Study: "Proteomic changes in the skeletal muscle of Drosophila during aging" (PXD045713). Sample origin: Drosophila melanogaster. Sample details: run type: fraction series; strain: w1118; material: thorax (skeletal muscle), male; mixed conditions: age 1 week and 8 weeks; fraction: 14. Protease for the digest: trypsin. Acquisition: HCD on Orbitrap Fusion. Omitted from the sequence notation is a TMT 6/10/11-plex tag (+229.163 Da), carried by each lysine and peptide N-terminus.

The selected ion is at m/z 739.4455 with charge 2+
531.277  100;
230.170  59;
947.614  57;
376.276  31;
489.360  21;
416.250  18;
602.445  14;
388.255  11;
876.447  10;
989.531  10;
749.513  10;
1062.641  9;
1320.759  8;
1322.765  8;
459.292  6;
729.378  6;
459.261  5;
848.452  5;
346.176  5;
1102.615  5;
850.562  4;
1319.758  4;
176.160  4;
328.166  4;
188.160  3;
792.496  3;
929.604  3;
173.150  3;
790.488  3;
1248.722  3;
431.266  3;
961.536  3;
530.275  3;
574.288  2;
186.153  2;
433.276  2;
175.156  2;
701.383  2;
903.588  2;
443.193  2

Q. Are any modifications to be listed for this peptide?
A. No, none.

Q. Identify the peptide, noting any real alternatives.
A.
1. WDPTFLLK: 99%

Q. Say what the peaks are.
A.
* 230.170 = whole tag
* 328.166 = internal-PTF-18
* 346.176 = internal-PTF
* 376.276 = y(1)
* 388.255 = a(1)
* 416.250 = b(1)
* 459.261 = internal-PTFL
* 489.360 = y(2)
* 531.277 = b(2)
* 602.445 = y(3)
* 701.383 = a(4)
* 729.378 = b(4)
* 749.513 = y(4)
* 848.452 = a(5)
* 850.562 = y(5)
* 876.447 = b(5)
* 929.604 = y(6)-18
* 947.614 = y(6)
* 961.536 = a(6)
* 989.531 = b(6)
* 1062.641 = y(7)
* 1102.615 = b(7)

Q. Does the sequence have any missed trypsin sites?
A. None.

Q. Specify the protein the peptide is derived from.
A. NADH dehydrogenase [ubiquinone] 1 alpha subcomplex subunit 9, mitochondrial (CG6020-RA, A0A024E3A5), residues 319 to 326; number of other genes with the same peptide: 2.